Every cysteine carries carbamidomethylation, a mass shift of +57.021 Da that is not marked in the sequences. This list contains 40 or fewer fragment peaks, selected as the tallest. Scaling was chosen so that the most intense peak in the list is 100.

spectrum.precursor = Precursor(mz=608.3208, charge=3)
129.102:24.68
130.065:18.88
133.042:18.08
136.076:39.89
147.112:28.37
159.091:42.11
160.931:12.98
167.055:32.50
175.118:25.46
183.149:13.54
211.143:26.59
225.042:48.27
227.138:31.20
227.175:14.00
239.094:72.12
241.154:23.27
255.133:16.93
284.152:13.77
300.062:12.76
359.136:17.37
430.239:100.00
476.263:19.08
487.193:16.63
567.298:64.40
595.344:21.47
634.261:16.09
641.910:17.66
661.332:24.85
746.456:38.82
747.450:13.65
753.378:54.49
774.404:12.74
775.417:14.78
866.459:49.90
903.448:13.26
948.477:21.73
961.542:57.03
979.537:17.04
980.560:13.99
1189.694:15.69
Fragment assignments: y1 (175.118) | y4 (430.239) | y5 (567.298) | y5²⁺ (284.152) | y6 (753.378) | y7 (866.459) | y8 (979.537) | y10²⁺ (595.344) | b3 (359.136) | b4 (487.193) | b5 (634.261) | y8-H2O (961.542) | a1 (133.042) | internal PL-CO (183.149) | internal PL (211.143) | internal LI (227.175) | W immonium (159.091)
Interpretation: CPTQFPLILWHPSAR 99%
Modifications: only the fixed ones
Calculated mass: 1821.9348 Da
Bonds covered: 9 of 14
Source protein: Niban apoptosis regulator 2 (NIBAN2, A0A8I3NCX0)

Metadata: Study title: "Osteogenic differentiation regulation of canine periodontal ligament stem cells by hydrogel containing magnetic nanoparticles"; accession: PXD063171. The material is from Canis lupus lupus. Sample conditions: material: periodontal ligament stem cells. The peptides come from proteins digested with trypsin. Instrument for these spectra: Q Exactive.